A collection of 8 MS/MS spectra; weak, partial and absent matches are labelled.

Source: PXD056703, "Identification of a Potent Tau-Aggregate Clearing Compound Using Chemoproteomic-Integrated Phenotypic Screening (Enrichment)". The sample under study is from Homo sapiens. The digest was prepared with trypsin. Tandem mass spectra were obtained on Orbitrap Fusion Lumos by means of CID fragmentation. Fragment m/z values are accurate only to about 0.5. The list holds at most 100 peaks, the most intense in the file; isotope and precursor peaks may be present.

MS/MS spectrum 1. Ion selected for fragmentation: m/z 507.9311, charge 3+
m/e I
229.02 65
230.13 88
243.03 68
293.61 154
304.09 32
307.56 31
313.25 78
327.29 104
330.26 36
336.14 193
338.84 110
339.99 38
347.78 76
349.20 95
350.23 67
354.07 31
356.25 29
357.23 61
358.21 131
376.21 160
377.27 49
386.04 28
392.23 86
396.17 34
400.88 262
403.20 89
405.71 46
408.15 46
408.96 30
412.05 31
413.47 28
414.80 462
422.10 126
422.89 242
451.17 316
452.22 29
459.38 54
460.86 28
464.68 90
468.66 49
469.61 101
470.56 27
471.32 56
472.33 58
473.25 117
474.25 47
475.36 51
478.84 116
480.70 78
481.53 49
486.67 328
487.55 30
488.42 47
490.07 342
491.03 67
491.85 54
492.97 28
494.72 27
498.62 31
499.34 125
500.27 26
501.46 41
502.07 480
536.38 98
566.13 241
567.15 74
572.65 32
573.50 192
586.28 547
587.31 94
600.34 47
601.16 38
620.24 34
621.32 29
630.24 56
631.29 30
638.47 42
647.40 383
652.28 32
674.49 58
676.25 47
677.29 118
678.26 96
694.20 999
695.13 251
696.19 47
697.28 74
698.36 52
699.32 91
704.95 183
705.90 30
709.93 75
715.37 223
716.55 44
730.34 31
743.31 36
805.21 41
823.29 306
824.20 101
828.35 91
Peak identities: 304.09: y2 | 451.17: y3 | 566.13: y4 | 694.20: y5 | 823.29: y6 | 647.40: y8++ | 704.95: y9++ | 229.02: b2 | 586.28: b3 | 293.61: b3++ | 699.32: b4 | 828.35: b5 | 414.80: b5++ | 478.84: b6++ | 536.38: b7++ | 403.20: y6-H2O++ | 502.07: precursor-H2O+++ | 452.22: y3 13C | 567.15: y4 13C | 587.31: b3 13C | 695.13: y5 13C | 824.20: y6 13C
Best hit: IDK(+229.16)LEQDM(+15.99)ER
Reliability: 99%
Protein match: Zinc finger CCCH domain-containing protein 15 (ZC3H15, Q8WU90)
Position in protein: 267-276
Precursor neutral mass: 1520.771 Da

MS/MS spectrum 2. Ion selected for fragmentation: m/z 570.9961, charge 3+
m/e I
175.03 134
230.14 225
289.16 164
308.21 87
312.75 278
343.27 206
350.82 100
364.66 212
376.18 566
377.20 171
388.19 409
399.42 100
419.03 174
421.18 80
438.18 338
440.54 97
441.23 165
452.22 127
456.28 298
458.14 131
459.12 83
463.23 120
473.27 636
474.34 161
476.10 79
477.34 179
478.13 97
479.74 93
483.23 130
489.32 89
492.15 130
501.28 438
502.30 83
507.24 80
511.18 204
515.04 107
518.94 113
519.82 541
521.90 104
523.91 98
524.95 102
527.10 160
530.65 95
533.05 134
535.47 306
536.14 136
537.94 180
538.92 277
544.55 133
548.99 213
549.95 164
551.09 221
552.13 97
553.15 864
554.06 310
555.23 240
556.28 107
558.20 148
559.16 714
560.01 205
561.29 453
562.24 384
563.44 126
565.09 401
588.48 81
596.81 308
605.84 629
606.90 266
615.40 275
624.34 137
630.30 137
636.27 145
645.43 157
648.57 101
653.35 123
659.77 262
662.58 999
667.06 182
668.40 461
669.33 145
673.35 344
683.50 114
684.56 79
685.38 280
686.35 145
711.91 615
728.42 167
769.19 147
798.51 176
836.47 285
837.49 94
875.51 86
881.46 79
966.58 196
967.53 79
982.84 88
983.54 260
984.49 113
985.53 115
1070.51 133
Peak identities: 175.03: y1 | 289.16: y2 | 388.19: y3 | 501.28: y4 | 673.35: y6 | 836.47: y7 | 983.54: y8 | 492.15: y8++ | 548.99: y9++ | 615.40: b3 | 308.21: b3++ | 728.42: b4 | 364.66: b4++ | 875.51: b5 | 438.18: b5++ | 519.82: b6++ | 605.84: b8++ | 662.58: b9++ | 711.91: b10++ | 769.19: b11++ | 561.29: b7-H2O++ | 596.81: b8-H2O++ | 483.23: y4-H2O or y8-H2O++ | 565.09: precursor-H2O+++ | 502.30: y4 13C | 837.49: y7 13C | 984.49: y8 13C
Best hit: K(+229.16)QEIFYTAIVNR
Reliability: 85%
Protein match: Lymphoid-specific helicase (HELLS, Q9NRZ9)
Position in protein: 475-486
Precursor neutral mass: 1709.966 Da

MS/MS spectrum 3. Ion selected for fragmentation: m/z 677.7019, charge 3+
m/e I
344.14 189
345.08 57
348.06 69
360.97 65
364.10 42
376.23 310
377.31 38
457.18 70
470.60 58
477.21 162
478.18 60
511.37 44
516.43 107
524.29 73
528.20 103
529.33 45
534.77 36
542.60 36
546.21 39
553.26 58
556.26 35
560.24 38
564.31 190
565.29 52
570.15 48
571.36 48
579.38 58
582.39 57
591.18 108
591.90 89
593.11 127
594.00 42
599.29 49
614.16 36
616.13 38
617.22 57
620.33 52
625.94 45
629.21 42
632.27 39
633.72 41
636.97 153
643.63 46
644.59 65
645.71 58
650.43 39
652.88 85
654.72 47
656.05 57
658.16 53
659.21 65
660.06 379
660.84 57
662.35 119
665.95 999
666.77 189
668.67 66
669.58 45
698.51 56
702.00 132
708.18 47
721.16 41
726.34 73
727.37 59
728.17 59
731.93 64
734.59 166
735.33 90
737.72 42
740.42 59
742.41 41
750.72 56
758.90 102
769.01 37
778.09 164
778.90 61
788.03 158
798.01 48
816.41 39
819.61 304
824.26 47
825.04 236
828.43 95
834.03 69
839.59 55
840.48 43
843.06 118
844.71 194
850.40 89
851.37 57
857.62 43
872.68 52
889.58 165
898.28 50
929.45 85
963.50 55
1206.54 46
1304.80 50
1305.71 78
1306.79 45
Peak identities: 376.23: y1 | 477.21: y2 | 564.31: y3 | 348.06: b3 | 850.40: b7 | 963.50: b8 | 652.88: b11++ | 734.59: b12++ | 778.09: b13++ | 828.43: b14++ | 819.61: b14-H2O++ | 591.18: y8++ or b5-NH3 | 377.31: y1 13C | 478.18: y2 13C | 565.29: y3 13C | 851.37: b7 13C
Best hit: AFEPYLEILEVYSTK(+229.16)
Reliability: 90%
Protein match: Sphingosine-1-phosphate lyase 1 (SGPL1, O95470)
Position in protein: 11-25
Precursor neutral mass: 2030.084 Da

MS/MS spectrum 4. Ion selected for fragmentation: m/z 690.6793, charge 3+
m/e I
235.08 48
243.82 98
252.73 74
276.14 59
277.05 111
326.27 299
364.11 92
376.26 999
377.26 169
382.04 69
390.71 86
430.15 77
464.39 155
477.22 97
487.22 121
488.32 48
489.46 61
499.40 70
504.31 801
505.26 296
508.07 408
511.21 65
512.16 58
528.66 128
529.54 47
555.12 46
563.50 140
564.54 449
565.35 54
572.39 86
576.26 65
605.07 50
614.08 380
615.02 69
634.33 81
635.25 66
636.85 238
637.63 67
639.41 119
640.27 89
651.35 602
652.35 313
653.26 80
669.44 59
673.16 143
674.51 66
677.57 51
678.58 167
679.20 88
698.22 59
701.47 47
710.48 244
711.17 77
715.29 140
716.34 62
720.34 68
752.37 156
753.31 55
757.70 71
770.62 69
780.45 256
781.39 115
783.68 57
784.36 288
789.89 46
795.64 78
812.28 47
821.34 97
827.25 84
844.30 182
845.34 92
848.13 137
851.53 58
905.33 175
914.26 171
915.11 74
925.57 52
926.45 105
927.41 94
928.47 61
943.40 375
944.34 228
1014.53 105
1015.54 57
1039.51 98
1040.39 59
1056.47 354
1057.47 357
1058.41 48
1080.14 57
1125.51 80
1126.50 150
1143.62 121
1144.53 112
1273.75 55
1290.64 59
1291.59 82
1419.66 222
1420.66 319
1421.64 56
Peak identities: 376.26: y1 | 504.31: y2 | 252.73: y2++ | 651.35: y3 | 326.27: y3++ | 780.45: y4 | 390.71: y4++ | 464.39: y5++ | 1014.53: y6 | 508.07: y6++ | 564.54: y7++ | 614.08: y8++ | 678.58: y9++ | 821.34: y12++ | 914.26: y14++ | 430.15: b4 | 715.29: b7 | 844.30: b8 | 943.40: b9 | 1056.47: b10 | 528.66: b10++ | 1143.62: b11 | 572.39: b11++ | 1290.64: b12 | 1419.66: b13 | 710.48: b13++ | 848.13: b15++ | 634.33: y3-NH3 | 698.22: b7-NH3 | 827.25: b8-NH3 | 1125.51: b11-H2O | 1126.50: b11-NH3 | 636.85: b12-H2O++ | 377.26: y1 13C | 505.26: y2 13C | 652.35: y3 13C | 716.34: b7 13C | 781.39: y4 13C | 845.34: b8 13C | 944.34: b9 13C | 1015.54: y6 13C
Best hit: NEGEDGLEVLSFEFQK(+229.16)
Reliability: 99%
Protein match: Endoplasmic reticulum transmembrane helix translocase (ATP13A1, Q9HD20)
Position in protein: 161-176
Precursor neutral mass: 2069.016 Da

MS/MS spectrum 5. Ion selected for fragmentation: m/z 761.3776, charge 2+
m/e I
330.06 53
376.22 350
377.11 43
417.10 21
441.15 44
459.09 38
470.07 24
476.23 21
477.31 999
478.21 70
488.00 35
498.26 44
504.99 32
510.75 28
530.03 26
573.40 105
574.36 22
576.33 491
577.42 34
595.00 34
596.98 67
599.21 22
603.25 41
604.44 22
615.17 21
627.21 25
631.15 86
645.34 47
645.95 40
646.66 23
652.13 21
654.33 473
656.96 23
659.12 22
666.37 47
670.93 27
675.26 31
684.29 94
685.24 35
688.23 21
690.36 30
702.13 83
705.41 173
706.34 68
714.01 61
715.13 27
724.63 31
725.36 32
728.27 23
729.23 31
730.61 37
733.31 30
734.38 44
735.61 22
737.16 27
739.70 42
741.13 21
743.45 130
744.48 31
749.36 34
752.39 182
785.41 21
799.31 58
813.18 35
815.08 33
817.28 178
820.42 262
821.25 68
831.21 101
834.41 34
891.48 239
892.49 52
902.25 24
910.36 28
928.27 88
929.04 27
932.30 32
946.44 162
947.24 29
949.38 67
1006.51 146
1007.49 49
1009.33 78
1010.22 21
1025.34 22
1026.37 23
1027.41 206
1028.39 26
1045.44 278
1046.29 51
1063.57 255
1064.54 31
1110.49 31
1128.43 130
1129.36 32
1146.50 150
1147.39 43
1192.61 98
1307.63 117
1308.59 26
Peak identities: 376.22: y1 | 477.31: y2 | 576.33: y3 | 705.41: y4 | 820.42: y5 | 891.48: y6 | 1006.51: y7 | 1063.57: y8 | 1192.61: y9 | 1307.63: y10 | 654.33: y10++ | 330.06: b3 | 631.15: b6 | 817.28: b8 | 946.44: b9 | 1045.44: b10 | 1146.50: b11 | 441.15: b4-H2O | 498.26: b5-H2O | 684.29: b7-H2O | 799.31: b8-H2O | 928.27: b9-H2O | 1027.41: b10-H2O | 1128.43: b11-H2O | 603.25: a6 | 702.13: b7 or y11-H2O++ | 752.39: precursor-H2O++ | 377.11: y1 13C | 478.21: y2 13C | 577.42: y3 13C | 685.24: b7-H2O 13C | 706.34: y4 13C | 821.25: y5 13C | 892.49: y6 13C | 947.24: b9 13C | 1007.49: y7 13C | 1028.39: b10-H2O 13C | 1046.29: b10 13C | 1064.54: y8 13C | 1129.36: b11-H2O 13C | 1147.39: b11 13C | 1308.59: y10 13C
Best hit: TIDEGDADEVTK(+229.16)
Reliability: 99%
Protein match: Lysine-specific demethylase 3B (KDM3B, Q7LBC6)
Position in protein: 1589-1600
Precursor neutral mass: 1520.741 Da

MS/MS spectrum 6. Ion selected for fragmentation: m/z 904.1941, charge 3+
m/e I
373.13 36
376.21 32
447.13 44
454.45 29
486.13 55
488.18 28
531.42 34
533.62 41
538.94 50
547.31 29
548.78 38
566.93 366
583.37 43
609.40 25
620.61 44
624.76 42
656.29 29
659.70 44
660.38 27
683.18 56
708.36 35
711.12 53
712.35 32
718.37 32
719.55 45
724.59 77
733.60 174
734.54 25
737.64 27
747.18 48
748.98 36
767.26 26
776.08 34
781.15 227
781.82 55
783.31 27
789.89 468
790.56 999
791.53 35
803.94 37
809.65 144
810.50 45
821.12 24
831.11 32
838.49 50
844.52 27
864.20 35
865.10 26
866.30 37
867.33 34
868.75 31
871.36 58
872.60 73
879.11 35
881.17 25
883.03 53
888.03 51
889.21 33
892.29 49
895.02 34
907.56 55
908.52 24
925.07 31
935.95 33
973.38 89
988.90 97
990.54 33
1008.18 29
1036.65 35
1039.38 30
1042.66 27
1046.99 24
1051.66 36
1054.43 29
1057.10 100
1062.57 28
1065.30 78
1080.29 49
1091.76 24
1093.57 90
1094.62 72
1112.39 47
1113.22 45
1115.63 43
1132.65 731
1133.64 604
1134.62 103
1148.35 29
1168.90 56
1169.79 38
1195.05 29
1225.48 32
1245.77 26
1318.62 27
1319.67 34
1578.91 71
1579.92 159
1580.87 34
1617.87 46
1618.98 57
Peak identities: 583.37: y5 | 907.56: y8 | 1132.65: y11 | 566.93: y11++ | 1245.77: y12 | 1617.87: y16 | 809.65: y16++ | 488.18: b4 | 1093.57: b7 | 1318.62: b10 | 733.60: b11++ | 1578.91: b12 | 789.89: b12++ | 718.37: b6-H2O | 781.15: b12-H2O++ | 908.52: y8 13C | 1094.62: b7 13C | 1133.64: y11 13C
Best hit: TC(+57.02)LITFK(+229.16)PGAFIPGAPVQPVVLR
Reliability: 99%
Protein match: Lysophosphatidylcholine acyltransferase 1 (LPCAT1, Q8NF37)
Position in protein: 215-237
Precursor neutral mass: 2709.560 Da

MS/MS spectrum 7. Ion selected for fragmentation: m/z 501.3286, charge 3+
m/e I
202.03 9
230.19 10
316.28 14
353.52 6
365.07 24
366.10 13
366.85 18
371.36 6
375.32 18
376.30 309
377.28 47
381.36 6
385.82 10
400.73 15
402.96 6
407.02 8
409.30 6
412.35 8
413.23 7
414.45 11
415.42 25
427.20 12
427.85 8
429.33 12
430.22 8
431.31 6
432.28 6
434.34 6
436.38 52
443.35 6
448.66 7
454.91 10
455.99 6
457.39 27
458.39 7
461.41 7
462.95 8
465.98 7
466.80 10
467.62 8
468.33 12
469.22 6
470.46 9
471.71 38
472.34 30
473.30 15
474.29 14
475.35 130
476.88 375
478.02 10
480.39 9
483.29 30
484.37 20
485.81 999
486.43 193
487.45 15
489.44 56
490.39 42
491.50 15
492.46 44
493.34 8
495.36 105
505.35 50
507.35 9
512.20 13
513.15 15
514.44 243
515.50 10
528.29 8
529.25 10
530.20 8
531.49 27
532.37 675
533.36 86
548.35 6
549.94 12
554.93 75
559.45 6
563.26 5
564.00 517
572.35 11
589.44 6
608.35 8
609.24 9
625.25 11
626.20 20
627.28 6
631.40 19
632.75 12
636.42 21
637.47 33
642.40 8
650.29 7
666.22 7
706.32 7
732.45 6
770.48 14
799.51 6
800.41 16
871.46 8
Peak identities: 376.30: y1 | 475.35: y2 | 532.37: y3 | 436.38: b6++ | 485.81: b7++ | 564.00: b9++ | 457.39: y2-H2O | 476.88: b7-H2O++ | 505.35: b8-H2O++ | 554.93: b9-H2O++ | 514.44: b8++ or y3-H2O | 495.36: precursor-H2O+++ | 377.28: y1 13C | 458.39: y2-H2O 13C | 533.36: y3 13C
Best hit: K(+229.16)IGLETVGVK(+229.16)
Reliability: 55%
Next best: (+229.16)-KIGLETVGVK(+229.16), 40%
Protein match: Thioredoxin reductase 1, cytoplasmic (TXNRD1, Q16881)
Position in protein: 449-458
Precursor neutral mass: 1500.964 Da

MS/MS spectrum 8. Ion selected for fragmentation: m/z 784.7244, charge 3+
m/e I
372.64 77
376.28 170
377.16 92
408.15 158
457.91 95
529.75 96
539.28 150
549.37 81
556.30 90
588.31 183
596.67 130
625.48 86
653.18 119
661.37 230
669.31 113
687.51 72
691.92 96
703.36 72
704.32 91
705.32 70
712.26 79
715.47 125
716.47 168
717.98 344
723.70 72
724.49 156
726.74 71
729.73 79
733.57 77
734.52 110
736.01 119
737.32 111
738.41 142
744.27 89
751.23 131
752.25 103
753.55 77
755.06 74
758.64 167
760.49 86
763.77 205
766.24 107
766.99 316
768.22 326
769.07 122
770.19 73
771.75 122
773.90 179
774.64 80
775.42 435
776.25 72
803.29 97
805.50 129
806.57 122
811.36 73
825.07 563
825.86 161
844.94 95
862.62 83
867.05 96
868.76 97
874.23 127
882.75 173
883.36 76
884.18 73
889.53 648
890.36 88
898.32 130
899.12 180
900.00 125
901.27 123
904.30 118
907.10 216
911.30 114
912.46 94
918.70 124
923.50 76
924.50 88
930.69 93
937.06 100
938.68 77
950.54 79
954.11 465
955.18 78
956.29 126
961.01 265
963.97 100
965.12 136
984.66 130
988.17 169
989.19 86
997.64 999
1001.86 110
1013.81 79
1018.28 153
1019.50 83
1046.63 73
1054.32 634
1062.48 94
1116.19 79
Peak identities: 376.28: y1 | 588.31: y3 | 744.27: y4 | 661.37: y9++ | 717.98: y10++ | 775.42: y11++ | 825.07: y12++ | 889.53: y13++ | 954.11: y14++ | 997.64: y15++ | 1054.32: y16++ | 704.32: b6 | 803.29: b7
Best hit: MNLSEEVDLEDYVARPDK(+229.16)
Reliability: 99%
Protein match: 26S proteasome regulatory subunit 6B (PSMC4, P43686)
Position in protein: 352-369
Precursor neutral mass: 2351.151 Da